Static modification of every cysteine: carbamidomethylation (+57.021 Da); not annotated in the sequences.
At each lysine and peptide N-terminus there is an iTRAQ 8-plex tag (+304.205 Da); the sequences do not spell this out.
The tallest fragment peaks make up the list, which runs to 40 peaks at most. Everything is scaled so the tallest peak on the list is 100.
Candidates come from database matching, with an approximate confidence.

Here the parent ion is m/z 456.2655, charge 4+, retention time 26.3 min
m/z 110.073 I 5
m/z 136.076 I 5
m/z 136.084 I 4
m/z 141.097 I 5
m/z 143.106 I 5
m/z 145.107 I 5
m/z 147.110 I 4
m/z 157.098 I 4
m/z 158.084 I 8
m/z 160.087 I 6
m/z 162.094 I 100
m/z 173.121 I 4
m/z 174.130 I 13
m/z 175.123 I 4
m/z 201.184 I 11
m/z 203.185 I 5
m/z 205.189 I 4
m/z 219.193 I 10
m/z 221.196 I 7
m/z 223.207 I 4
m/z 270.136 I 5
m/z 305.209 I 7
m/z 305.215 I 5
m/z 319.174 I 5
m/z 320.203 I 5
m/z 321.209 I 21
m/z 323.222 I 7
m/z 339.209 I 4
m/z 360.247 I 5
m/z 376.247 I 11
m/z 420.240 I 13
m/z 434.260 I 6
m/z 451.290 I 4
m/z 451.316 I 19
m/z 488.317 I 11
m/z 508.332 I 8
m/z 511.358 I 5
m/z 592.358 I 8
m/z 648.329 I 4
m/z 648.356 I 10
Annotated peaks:
m/z 451.316: y(1)
m/z 376.247: b(1)
m/z 305.215: whole tag
Suggested sequence: ALSTDPASPNLK (confidence 0.60)

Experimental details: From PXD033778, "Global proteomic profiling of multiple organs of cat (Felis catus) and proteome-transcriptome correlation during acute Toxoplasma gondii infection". Sample from Felis catus. The sample: time: 7 days post-infection. Enzyme used for proteolysis: trypsin. Mass spectrometer used: TripleTOF 5600.